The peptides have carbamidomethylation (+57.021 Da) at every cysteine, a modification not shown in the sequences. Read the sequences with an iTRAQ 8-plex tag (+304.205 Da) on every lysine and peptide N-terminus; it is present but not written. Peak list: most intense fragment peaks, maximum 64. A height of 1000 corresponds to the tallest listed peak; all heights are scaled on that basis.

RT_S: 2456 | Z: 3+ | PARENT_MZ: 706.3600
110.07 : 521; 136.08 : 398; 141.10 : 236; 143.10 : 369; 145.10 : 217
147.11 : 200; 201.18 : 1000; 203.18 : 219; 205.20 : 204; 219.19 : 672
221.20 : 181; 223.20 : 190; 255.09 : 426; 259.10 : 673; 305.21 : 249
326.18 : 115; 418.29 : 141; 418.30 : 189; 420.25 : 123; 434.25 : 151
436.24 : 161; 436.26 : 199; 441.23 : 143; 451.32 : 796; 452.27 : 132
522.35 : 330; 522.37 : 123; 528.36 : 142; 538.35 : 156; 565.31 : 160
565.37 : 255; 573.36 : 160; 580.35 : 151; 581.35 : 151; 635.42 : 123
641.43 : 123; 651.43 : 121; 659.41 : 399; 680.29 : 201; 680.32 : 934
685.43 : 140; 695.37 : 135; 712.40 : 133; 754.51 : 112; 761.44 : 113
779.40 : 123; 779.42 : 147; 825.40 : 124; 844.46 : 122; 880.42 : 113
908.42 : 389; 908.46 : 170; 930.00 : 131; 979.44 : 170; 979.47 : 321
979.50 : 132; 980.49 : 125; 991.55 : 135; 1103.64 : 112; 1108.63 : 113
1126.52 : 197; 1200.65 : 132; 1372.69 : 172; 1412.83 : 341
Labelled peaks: 451.32 is y1 +K, 522.35 is y2 +A, 659.41 is y3 +H, 991.55 is y6 +FGQ, 680.32 is b3 +MED, 779.40 is b4 +V, 908.42 is b5 +E, 979.47 is b6 +A, 1126.52 is b7 +F, 110.07 is imm H
Proposed peptide: MEDVEAFFGQHAK
P(correct): 0.99
Other contenders: none close
Mods: only the fixed ones
Error: -13.7 ppm
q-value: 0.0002
Protein match: La protein (Ahy_B10g104983, A0A444X700)
Protein positions: 129-141
Stretches of unproven order: M1-D3, F8-Q10

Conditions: organism=Arachis hypogaea. Experimental condition: run type: fraction series; material: shell; extract: high-pH reversed-phase peptide fraction; itraq channels: mixed treatment conditions. enzyme=trypsin. Instrument: TripleTOF 5600.